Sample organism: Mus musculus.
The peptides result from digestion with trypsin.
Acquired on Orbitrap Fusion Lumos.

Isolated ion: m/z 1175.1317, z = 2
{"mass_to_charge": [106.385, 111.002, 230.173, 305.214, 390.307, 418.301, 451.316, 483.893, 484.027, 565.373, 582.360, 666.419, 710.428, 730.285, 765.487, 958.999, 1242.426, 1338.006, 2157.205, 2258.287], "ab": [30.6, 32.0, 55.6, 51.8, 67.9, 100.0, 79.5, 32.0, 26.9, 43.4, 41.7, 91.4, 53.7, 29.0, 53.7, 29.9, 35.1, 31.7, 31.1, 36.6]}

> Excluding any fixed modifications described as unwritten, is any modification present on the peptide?
Yes, this peptide has a TMTpro tag on the N-terminus and a TMTpro tag on K15.

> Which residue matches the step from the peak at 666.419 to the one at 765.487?
The gap amounts to 99.068; the matching residue is valine (V) at residue mass 99.068.

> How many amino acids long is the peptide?
Its length is 15 residues.

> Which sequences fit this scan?
[TMTpro]-IFTVAQMDDNSIQMK[TMTpro]
Match confidence: 99%

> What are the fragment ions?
{"305.214": "intact tag", "390.307": "a1", "418.301": "b1", "451.316": "y1", "565.373": "b2", "582.360": "y2", "666.419": "b3", "710.428": "y3", "765.487": "b4"}

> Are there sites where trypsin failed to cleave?
Missed cleavages: none.

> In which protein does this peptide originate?
Solute carrier family 12 member 4 (Slc12a4, Q9JIS8), residues 878 to 892; the same sequence is also encoded elsewhere (other genes: 1).

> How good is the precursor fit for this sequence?
Calc. m/z 1175.1255, error +5.2 ppm.

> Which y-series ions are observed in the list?
y1, y2 and y3.